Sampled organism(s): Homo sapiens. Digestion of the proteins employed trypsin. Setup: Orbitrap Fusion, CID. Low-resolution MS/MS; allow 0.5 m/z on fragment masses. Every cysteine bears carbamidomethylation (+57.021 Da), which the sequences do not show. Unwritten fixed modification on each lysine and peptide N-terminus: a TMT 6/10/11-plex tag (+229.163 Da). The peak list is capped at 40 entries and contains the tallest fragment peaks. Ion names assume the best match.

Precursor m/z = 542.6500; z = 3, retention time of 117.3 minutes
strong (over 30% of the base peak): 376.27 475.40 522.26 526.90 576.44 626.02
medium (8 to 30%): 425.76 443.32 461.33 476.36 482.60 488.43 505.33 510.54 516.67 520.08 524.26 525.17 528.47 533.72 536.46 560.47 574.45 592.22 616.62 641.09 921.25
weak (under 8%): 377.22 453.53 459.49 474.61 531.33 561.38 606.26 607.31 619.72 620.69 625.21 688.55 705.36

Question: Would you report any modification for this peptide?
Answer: No modifications to list.

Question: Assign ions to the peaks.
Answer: 376.27 [y1]; 377.22 [y1 13C]; 425.76 [b6^2+]; 461.33 [b7^2+]; 475.40 [y2]; 476.36 [y2 13C]; 526.90 [b8^2+]; 574.45 [y3]; 576.44 [b9^2+]; 626.02 [b10^2+]; 688.55 [y4-NH3]; 705.36 [y4]

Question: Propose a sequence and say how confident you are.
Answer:
1. ADVTYAAMVVK (0.99)

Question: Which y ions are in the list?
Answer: y1, y2, y3 and y4.